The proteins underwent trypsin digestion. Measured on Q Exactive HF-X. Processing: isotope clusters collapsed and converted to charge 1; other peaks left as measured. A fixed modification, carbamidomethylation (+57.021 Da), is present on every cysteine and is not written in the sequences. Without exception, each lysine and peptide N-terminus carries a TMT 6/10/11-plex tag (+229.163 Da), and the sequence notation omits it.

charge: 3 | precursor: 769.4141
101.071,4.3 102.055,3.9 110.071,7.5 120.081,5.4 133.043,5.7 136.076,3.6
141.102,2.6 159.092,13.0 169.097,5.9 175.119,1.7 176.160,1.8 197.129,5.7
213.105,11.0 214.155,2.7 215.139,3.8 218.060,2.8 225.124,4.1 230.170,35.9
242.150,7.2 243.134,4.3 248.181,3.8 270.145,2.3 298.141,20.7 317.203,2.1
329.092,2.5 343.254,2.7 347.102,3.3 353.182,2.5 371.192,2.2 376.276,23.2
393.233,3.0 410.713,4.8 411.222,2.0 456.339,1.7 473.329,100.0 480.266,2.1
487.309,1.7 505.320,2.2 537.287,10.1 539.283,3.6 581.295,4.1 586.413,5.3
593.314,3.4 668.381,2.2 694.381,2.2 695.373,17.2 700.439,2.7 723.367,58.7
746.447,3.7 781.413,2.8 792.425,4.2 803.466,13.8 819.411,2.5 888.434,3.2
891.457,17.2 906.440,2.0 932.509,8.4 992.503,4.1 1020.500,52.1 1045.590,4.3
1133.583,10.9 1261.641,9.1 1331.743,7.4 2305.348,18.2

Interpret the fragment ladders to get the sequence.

The precursor appears at m/z 769.4141 with charge 3+; its neutral mass is 2305.220 Da.

y ladder (C-terminus first), start = water + proton (19.018):
y1 376.276: +357.258 = K(+229.16)
y2 473.329: +97.053 = P
y3 586.413: +113.084 = L/I
y4 746.447: +160.034 = C(+57.02)
y5 803.466: +57.019 = G
y6 932.509: +129.043 = E
y7 1045.590: +113.081 = L/I
Last y -> MH+ (whole peptide): 1260.64 = a gap of unknown composition

The b-ion series, read from the N-terminus, with a start of 1.007 (one proton):
b1 393.233: +392.226 = Y with the terminal +229.16
b2 480.266: +87.033 = S
b3 537.287: +57.021 = G
b4 723.367: +186.080 = W
b6 891.457: +168.090 = a gap that may be A + P (this step gives no order)
b7 1020.500: +129.043 = E
b8 1133.583: +113.083 = L/I
b9 1261.641: +128.058 = Q

What the steps support is YSGW<gap 168.090>ELQLEGCLPK; they leave the rest open. Leu and Ile weigh the same, so both are written L.

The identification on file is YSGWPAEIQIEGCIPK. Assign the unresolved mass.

Gap 168.090 -> PA (168.090)
Total: 2305.218 Da calculated, 2305.220 Da from the precursor.

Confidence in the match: very strong, 99%
Fragment matches:
* 376.276 = y1+ +K
* 473.329 = y2+ +P
* 586.413 = y3+ +I
* 746.447 = y4+ +C
* 803.466 = y5+ +G
* 932.509 = y6+ +E
* 1045.590 = y7+ +I
* 393.233 = b1+ +Y
* 480.266 = b2+ +S
* 537.287 = b3+ +G
* 723.367 = b4+ +W
* 891.457 = b6+ +PA
* 1020.500 = b7+ +E
* 1133.583 = b8+ +I
* 1261.641 = b9+ +Q
* 695.373 = a4+
* 992.503 = a7+
* 141.102 = PA-CO internal
* 169.097 = PA internal
* 214.155 = IQ-CO internal
* 215.139 = EI-CO internal
* 218.060 = GC internal
* 225.124 = EI-H2O internal
* 242.150 = IQ internal
* 243.134 = EI internal
* 298.141 = PAE internal
* 329.092 = EGC-H2O internal
* 347.102 = EGC internal
* 353.182 = EIQ-H2O internal
* 371.192 = EIQ internal
* 411.222 = PAEI internal
* 539.283 = PAEIQ internal
* 101.071 = imm Q
* 102.055 = imm E
* 133.043 = imm C(cam)
* 136.076 = imm Y
* 159.092 = imm W
* 230.170 = tag ion